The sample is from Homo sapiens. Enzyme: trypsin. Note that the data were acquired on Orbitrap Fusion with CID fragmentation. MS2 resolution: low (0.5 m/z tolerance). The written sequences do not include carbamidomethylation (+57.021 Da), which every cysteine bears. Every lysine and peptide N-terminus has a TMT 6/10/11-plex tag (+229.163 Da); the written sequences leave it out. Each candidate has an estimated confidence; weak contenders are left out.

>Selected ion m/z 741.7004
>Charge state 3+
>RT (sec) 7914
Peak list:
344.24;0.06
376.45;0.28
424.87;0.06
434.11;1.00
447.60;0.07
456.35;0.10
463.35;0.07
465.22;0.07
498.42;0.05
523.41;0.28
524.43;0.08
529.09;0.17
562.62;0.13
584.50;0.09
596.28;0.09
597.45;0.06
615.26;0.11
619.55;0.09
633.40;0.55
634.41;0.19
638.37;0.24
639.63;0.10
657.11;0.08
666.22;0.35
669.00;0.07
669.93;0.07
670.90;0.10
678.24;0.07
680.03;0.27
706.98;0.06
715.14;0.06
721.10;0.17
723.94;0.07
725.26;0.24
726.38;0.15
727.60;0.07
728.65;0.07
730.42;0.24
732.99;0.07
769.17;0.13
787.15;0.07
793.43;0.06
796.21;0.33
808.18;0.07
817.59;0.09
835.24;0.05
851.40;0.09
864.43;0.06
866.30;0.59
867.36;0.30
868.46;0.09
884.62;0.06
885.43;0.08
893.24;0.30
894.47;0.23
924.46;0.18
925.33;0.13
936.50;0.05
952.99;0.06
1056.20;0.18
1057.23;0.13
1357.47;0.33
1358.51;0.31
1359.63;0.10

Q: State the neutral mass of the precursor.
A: With 1.00728 as the proton mass, (m/z − 1.00728) × 3 = 2222.079 Da.

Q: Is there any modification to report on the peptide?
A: None to report.

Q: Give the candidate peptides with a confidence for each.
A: AGGFAPYYGDEPMDFK, 0.99

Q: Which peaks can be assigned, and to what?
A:
376.45,y1 +K
523.41,y2 +F
638.37,y3 +D
866.30,y5 +PM
434.11,y5^2
498.42,y6^2 +E
584.50,y8^2 +GD
666.22,y9^2 +Y
796.21,y11^2 +PY
633.40,b5
730.42,b6 +P
529.09,b8^2 +YY
1357.47,b11 +GDE
793.43,b13^2 +PM
952.99,y15-18^2
615.26,b5-18 or b10^2
924.46,b15^2 or y14-18^2
524.43,y2 M+1
634.41,b5 M+1
867.36,y5 M+1
1358.51,b11 M+1